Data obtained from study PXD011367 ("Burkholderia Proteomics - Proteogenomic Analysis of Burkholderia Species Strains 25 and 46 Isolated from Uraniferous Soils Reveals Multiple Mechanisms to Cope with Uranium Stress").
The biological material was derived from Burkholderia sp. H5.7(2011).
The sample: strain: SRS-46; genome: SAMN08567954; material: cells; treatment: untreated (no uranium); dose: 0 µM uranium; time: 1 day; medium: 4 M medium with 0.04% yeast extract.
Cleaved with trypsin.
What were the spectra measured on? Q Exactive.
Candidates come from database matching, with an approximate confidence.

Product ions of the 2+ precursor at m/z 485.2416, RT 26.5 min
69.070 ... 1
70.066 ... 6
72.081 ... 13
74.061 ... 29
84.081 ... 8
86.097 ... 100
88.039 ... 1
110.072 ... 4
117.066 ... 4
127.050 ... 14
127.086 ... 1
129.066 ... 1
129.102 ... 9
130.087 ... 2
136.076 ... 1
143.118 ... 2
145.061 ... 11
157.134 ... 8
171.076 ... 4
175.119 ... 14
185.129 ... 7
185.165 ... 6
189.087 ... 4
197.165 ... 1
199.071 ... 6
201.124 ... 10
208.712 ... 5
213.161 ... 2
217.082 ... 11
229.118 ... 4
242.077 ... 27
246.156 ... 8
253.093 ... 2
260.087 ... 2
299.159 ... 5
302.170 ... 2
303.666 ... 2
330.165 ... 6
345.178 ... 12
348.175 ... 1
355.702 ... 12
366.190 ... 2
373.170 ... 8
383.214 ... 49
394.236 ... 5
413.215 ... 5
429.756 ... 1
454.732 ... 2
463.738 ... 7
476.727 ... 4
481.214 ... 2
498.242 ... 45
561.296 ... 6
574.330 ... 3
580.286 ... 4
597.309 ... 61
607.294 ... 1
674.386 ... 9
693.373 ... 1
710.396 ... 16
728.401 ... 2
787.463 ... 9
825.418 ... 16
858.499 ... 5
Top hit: [+43.0058]-TDIVDHAR, probability 90%
Mods: carbamylation on the N-terminus
Elemental formula: C39H64N14O15
Calculated monoisotopic mass: 968.4676 Da
Cleavages seen: 7 of 7
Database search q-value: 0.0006
Precursor neutral mass: 968.469 Da
Stretches of unproven order: none
Identified fragments:
ion	m/z
imm L/I	86.097
y(5)	597.309
y(3)	383.214
y(4)	498.242
imm T	74.061
b(2)-H2O	242.077
y(6)	710.396
y(7)	825.418
y(1)	175.119
imm V	72.081
a(3)	345.178
y(6)^2	355.702
b(1)	145.061
int. DI-CO	201.124
b(3)	373.170
y(2)	246.156
int. IV-CO	185.165
y(7)^2	413.215
y(5)^2	299.159
imm H	110.072
a(1)	117.066
int. DI	229.118
y(5)-NH3	580.286
parent-NH3^2	476.727
y(3)-NH3	366.190
b(2)	260.087
int. IV	213.161
y(4)-NH3	481.214
int. DH	253.093
y(6)-NH3	693.373
imm D	88.039